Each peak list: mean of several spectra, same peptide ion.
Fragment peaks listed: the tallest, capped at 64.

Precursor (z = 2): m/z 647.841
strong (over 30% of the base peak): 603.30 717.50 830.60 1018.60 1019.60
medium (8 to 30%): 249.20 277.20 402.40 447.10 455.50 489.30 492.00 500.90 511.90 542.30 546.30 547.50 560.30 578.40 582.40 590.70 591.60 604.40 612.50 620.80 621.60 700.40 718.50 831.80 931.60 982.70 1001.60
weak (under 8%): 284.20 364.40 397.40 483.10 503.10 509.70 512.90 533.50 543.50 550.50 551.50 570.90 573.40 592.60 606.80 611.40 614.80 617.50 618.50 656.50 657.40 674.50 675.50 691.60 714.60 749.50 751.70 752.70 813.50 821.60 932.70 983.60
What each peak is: y3 = 402.40 | y4 = 489.30 | y5 = 546.30 | y6 = 603.30 | y7 = 717.50 | y8 = 830.60 | y9 = 931.60 | y10 = 1018.60 | b2 = 277.20 | b3 = 364.40 | b5 = 578.40 | b7 = 749.50 | y7-NH3 = 700.40 | y8-NH3 = 813.50 | y10-NH3 = 1001.60 | y11-H2O++ = 582.40 | b5-H2O = 560.30 | b6-H2O = 674.50 | a2 = 249.20 | a5 = 550.50 | y6 isotope = 604.40 | y7 isotope = 718.50 | y9 isotope = 932.70 | y10 isotope = 1019.60
Ranked matches: {"LYSTLNGGSNLR": "99%"}
Formula: C55H91N17O19
Explained intensity: 60%
Backbone bonds with an ion: 8 of 11

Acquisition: The sample under study is from Schizosaccharomyces pombe. The fragments were produced by CID. Fragment tolerance: 0.5 m/z.